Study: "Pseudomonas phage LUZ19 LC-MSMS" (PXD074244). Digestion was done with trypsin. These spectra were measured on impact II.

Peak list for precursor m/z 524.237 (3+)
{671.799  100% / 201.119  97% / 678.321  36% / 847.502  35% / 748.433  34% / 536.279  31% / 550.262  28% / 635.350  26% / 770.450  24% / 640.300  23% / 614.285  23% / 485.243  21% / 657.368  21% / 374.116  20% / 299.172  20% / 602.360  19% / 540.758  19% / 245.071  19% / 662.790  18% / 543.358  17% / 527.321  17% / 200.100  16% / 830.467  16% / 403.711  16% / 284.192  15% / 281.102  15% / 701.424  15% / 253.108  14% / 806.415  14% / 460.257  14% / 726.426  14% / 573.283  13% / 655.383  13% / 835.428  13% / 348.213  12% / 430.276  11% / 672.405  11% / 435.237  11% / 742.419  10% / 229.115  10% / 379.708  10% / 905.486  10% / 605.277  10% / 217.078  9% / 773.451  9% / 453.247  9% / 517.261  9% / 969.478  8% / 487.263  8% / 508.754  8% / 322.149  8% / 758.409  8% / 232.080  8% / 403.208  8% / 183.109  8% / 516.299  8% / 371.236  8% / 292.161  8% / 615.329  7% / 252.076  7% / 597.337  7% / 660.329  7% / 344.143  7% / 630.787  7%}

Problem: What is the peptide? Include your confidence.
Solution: DLDEEYKQDLM[+15.9949]R
Conf.: 0.99

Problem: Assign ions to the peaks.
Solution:
- 201.119: a(2)
- 229.115: b(2)
- 322.149: y(2)
- 344.143: b(3)
- 371.236: y(3)-CH4SO
- 374.116: int(DEE)
- 403.711: y(6)++
- 435.237: y(3)
- 453.247: y(7)-CH4SO++
- 485.243: y(7)++
- 540.758: y(8)-H2O++
- 550.262: y(4)
- 605.277: y(9)-H2O++
- 614.285: y(9)++
- 662.790: y(10)-H2O++
- 671.799: y(10)++
- 678.321: y(5)
- 742.419: y(6)-CH4SO
- 806.415: y(6)
- 905.486: y(7)-CH4SO
- 969.478: y(7)

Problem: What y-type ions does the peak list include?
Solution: y2, y3, y4, y5, y6, y7, y9 and y10.